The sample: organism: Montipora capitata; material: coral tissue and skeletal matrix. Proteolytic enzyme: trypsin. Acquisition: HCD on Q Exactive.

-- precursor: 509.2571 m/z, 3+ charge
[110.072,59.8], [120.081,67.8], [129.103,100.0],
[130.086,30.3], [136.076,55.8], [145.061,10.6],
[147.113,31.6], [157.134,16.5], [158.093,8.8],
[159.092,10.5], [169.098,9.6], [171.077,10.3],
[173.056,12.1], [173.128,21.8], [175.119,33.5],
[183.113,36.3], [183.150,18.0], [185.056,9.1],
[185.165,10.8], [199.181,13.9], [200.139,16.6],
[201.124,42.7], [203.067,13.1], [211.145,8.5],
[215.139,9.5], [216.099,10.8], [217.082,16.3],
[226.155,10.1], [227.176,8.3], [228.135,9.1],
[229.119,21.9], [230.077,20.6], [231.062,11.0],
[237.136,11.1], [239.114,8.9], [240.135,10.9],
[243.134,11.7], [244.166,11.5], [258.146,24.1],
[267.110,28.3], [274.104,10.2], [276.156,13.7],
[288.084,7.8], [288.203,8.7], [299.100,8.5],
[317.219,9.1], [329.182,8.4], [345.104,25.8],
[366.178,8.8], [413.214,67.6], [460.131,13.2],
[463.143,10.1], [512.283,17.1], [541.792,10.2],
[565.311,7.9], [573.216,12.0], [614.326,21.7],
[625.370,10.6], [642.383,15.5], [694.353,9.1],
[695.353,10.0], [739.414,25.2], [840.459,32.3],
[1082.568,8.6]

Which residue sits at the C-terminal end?
The residue is lysine (K).

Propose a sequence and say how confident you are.
LDDGGDLTNLVHEK
Confidence in the match: 0.99

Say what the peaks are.
147.113 (y1), 276.156 (y2), 413.214 (y3), 512.283 (y4), 625.370 (y5), 739.414 (y6), 840.459 (y7), 229.119 (b2), 573.216 (b6), 129.103 (y1-H2O), 130.086 (y1-NH3), 258.146 (y2-H2O), 201.124 (a2), 230.077 (internal-DGG), 288.084 (internal-DDG), 329.182 (internal-LTN), 345.104 (internal-DDGG), 366.178 (internal-VHE), 110.072 (Imm-H)

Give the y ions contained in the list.
y1, y2, y3, y4, y5, y6 and y7.

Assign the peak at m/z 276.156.
m/z 276.156 = y2; the last 2 residues (EK), charge 1+.